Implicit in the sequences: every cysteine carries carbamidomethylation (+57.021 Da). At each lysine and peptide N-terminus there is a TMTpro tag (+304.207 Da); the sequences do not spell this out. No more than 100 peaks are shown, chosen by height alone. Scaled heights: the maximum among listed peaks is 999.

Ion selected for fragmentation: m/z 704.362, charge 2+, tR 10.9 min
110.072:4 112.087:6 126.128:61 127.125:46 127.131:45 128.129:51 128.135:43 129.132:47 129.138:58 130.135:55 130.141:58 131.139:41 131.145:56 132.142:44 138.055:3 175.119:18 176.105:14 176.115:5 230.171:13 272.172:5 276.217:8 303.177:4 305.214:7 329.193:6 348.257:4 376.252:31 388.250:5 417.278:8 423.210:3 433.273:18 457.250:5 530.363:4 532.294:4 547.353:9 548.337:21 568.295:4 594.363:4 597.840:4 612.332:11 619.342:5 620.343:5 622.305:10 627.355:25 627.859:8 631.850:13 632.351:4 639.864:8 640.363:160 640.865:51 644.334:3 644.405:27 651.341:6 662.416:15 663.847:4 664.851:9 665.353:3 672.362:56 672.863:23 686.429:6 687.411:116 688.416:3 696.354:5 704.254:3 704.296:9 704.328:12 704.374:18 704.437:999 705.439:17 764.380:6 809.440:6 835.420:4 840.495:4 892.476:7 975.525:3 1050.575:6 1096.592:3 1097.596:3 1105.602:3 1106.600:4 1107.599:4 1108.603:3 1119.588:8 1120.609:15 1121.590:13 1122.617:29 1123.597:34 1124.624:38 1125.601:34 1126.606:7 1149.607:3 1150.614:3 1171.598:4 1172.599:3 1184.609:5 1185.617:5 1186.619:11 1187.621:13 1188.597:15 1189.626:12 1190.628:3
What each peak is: y1+ +R = 175.119; y2+ +Q = 303.177; y4+ +QH = 568.295; y5+ +Q = 696.354; y6+ +I = 809.440; y3-NH3+ = 423.210; y7-CH4SO+ = 892.476; precursor-CH4SO++ = 672.362; H immonium = 110.072; R-NH3 immonium = 112.087; cleaved tag = 305.214; tag reporter = 126.128; tag reporter = 127.125; tag reporter = 127.131; tag reporter = 128.129; tag reporter = 128.135; tag reporter = 129.132; tag reporter = 129.138; tag reporter = 130.135; tag reporter = 130.141; tag reporter = 131.139; tag reporter = 131.145; tag reporter = 132.142; precursor-CH4SO++ iso1 = 672.863
Peptide: M[+15.9949]M[+15.9949]IQQHQR (90%)
Mods: oxidation on M1 and oxidation on M2
Chemical formula: C51[13C]7H99N17[15N]2O17S2
Calculated mass: 1406.7083 Da
Intensity explained: 27%
Residues the ladder does not order: M1-M2, Q5-H6

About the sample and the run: The sample comes from Arabidopsis thaliana. Recorded for this sample: material: seedlings; medium: MS solid medium. Enzyme: trypsin. Peptides were fragmented with HCD and the spectra were recorded on Q Exactive HF.